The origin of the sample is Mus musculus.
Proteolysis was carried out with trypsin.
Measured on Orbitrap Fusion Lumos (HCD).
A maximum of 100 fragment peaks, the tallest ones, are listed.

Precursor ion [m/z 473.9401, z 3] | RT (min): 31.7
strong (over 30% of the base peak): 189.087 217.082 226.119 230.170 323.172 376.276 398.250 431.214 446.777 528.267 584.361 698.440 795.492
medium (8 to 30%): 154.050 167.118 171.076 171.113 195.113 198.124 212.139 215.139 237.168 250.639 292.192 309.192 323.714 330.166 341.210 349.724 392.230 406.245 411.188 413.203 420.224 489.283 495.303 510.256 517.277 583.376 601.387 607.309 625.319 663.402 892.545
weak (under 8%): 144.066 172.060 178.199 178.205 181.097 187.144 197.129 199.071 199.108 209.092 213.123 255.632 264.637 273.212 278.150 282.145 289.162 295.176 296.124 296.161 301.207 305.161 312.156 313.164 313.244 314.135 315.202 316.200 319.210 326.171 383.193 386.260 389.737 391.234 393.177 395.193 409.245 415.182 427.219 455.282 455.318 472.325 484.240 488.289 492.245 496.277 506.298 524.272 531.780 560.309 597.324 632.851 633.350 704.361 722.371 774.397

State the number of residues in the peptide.
The peptide has 11 residues.

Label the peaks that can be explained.
y1 +K[+229.1629] at 376.276, y2(2+) +P at 237.168, y3 +Q at 601.387, y4 +P at 698.440, y4(2+) at 349.724, y5 +P at 795.492, y5(2+) at 398.250, y6 +P at 892.545, y6(2+) at 446.777, y7(2+) +P at 495.303, b2 +SE at 217.082, b3 +I at 330.166, b4 +T at 431.214, b5 +P at 528.267, b6 +P at 625.319, b7 +P at 722.371, y2-H2O at 455.318, y3-H2O at 583.376, y3-NH3 at 584.361, y4-NH3(2+) at 341.210, y5-NH3(2+) at 389.737, b2-H2O at 199.071, b3-H2O at 312.156, b4-H2O at 413.203, b5-H2O at 510.256, b6-H2O at 607.309, b7-H2O at 704.361, a2 at 189.087, a6 at 597.324, internal PP-CO at 167.118, internal TP-CO at 171.113, internal TP-H2O at 181.097, internal IT-CO at 187.144, internal PP at 195.113, internal IT-H2O at 197.129, internal PQ-CO at 198.124, internal TP at 199.108, internal IT at 215.139, internal PQ at 226.119, internal TPP-H2O at 278.150, internal TPP at 296.161, internal PPQ at 323.172, internal ITPP at 409.245, internal PPPQ at 420.224, internal PPPPQ at 517.277, whole tag at 230.170

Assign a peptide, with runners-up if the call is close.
{"SEITPPPPQPK[+229.1629]": 0.99}

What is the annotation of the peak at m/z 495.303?
Ion: y7(2+). m/z: 495.303. Corresponds to the last 7 residues (PPPPQPK), charge 2+.

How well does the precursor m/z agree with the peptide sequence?
From the calculated m/z, 473.9397, an error of +0.9 ppm follows.